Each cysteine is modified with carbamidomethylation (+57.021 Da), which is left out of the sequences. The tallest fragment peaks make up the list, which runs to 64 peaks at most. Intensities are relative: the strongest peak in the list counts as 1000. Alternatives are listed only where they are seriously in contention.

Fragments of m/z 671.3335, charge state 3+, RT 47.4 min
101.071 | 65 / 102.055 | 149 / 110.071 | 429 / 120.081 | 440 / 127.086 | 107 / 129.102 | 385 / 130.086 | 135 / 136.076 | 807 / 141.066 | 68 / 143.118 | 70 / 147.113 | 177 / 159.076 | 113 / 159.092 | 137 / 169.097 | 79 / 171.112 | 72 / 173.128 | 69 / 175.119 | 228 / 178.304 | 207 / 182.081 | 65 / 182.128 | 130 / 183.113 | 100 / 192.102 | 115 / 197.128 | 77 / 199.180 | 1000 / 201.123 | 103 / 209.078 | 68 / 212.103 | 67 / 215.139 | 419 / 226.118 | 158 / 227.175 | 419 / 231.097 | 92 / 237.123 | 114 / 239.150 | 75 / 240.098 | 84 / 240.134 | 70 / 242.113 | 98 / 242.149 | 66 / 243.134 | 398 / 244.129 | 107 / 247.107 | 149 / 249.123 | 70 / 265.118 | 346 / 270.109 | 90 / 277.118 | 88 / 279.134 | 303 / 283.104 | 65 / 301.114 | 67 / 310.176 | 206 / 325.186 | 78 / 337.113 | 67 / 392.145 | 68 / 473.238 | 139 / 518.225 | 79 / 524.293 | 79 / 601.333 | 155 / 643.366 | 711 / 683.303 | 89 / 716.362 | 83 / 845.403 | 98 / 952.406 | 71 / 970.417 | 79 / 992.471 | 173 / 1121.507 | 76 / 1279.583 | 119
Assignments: [(199.180, "a2"), (136.076, "immonium Y"), (120.081, "immonium F"), (227.175, "b2"), (129.102, "y1-H2O"), (310.176, "y2"), (147.113, "y1"), (992.471, "y7"), (601.333, "y4"), (102.055, "immonium E"), (473.238, "y3"), (130.086, "y1-NH3"), (1279.583, "y10"), (237.123, "y3 2+"), (845.403, "y6"), (716.362, "y5"), (1121.507, "y8"), (392.145, "int(FED)")]
Proposed peptide: LLLEYTGTEFEDKYYK 0.99
Molecular formula: C95H138N18O30
Calculated monoisotopic mass: 2010.9826 Da
Precursor error: -2.0 ppm
Explained intensity: 43%
Bond coverage: 10 of 15
Source protein: Glutathione S-transferase (O3P69_015241, A0AAW0T3I6)
Position in protein: 19-34
Measured neutral mass: 2010.979 Da
Stretches of unproven order: L3-T6, G7-T8

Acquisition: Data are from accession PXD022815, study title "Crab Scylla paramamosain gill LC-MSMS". Organism of origin: Scylla paramamosain. For digestion, trypsin was used. The mass spectrometer used was Orbitrap Fusion Lumos, with HCD as the fragmentation method.